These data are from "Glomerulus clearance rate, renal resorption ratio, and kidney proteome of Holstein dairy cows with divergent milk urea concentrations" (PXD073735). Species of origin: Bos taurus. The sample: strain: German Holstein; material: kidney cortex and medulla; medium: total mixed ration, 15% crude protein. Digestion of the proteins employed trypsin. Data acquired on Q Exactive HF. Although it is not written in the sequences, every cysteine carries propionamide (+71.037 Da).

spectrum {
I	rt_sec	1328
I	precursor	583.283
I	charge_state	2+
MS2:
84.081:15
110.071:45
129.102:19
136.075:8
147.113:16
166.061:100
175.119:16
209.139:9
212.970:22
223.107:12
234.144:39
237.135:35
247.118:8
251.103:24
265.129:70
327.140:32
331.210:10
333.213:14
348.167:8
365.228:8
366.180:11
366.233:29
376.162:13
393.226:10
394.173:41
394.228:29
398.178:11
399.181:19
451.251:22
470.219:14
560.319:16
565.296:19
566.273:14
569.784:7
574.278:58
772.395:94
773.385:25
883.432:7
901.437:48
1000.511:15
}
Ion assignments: 175.119 [y1 +R], 560.319 [y5], 772.395 [y7 +PD], 901.437 [y8 +E], 1000.511 [y9 +V], 166.061 [b1 +(+27.99)-H], 265.129 [b2 +V], 394.173 [b3 +E], 883.432 [y8-H2O], 247.118 [b2-H2O], 376.162 [b3-H2O], 237.135 [a2], 366.180 [a3], 574.278 [prec-H2O^2], 110.071 [immonium H]
Candidate: (+27.99)-HVEPDNTAVR
Probability: 80%
Next best: -